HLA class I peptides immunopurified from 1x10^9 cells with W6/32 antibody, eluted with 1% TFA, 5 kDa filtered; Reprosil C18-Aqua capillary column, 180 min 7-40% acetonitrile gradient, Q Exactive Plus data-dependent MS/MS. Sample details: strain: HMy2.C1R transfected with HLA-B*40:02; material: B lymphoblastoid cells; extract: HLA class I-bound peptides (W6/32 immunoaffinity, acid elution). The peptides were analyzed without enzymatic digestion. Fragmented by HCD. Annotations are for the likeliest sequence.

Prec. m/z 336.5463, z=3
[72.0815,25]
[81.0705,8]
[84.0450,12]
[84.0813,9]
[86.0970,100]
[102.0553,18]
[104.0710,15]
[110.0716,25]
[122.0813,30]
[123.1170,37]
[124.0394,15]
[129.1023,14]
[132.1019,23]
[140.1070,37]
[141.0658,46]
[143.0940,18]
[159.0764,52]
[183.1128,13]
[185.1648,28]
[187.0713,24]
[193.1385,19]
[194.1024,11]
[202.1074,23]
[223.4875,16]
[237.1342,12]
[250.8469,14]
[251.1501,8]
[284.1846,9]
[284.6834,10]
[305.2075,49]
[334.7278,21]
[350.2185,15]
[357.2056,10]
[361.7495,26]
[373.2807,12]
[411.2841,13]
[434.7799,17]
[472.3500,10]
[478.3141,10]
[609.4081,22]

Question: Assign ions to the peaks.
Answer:
  132.10 y1
  373.28 y3
  472.35 y4
  609.41 y5
  305.21 y5^2
  361.75 y6^2
  411.28 y7^2
  187.07 b2
  159.08 a2
  237.13 HV internal
  251.15 IH internal
  350.22 VIH internal
  478.31 IHVK internal
  72.08 immonium V
  84.05 immonium E-18
  84.08 immonium K-17
  86.10 immonium L/I
  102.06 immonium E
  110.07 immonium H

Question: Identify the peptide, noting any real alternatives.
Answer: GEVIHVKIL
ID confidence: near certain

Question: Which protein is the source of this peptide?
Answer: Inorganic pyrophosphatase 2, mitochondrial (PPA2, Q9H2U2), residues 181 to 189.

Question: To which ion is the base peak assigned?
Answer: m/z 86.0970: immonium L/I, the immonium ion of leucine or isoleucine.